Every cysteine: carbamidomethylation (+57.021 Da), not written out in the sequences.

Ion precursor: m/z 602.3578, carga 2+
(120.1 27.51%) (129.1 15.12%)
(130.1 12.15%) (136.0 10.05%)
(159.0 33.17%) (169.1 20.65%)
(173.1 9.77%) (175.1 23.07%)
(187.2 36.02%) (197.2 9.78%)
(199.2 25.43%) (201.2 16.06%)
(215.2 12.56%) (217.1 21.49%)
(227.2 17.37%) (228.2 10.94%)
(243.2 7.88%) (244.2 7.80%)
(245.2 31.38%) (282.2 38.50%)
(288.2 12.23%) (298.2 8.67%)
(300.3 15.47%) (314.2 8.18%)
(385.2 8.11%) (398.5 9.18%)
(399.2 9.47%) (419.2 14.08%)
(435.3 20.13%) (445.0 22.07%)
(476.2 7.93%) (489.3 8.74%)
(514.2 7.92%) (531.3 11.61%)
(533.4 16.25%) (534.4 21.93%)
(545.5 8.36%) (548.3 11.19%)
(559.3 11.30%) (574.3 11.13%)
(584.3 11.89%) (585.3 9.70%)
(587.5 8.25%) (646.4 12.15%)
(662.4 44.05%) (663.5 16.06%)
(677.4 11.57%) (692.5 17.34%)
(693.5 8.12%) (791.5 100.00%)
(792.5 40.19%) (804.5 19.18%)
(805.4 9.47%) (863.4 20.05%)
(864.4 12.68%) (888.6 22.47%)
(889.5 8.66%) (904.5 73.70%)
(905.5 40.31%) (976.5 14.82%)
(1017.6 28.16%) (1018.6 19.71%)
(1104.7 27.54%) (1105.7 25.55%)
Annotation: y1+ +R (175.1), y2+ +I (288.2), y3+ +F (435.3), y4+ +V (534.4), y5+ +Q (662.4), y6+ +E (791.5), y7+ +L (904.5), y8+ +L (1017.6), y9+ +S (1104.7), b2+ +VS (187.2), b3+ +L (300.3), b2-H2O+ (169.1), b3-H2O+ (282.2), a2+ (159.0), a4+ (385.2), a5+ (514.2), imm. F (120.1), y5+ isotope (663.5), y6+ isotope (792.5), y7+ isotope (905.5), y8+ isotope (1018.6)
Peptide: VSLLEQVFIR (0.99)
PTMs: none
Molecular formula: C56H94N14O15
Calculated monoisotopic mass: 1202.7023 Da
Mass error: -1.0 ppm
Share of listed intensity explained: 53%
Protein match: Small nuclear ribonucleoprotein Sm D3 (A0A913XKL2)
Measured neutral mass: 1202.701 Da

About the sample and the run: Sample from Exaiptasia diaphana. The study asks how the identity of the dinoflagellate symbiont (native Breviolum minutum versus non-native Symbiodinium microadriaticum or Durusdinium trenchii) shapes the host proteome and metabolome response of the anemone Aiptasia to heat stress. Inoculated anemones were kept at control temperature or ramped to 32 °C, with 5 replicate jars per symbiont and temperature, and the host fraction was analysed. The peptides result from digestion with trypsin. Which instrument and fragmentation? Orbitrap Fusion Lumos and HCD. The fragment scans are low resolution (about ±0.5 m/z).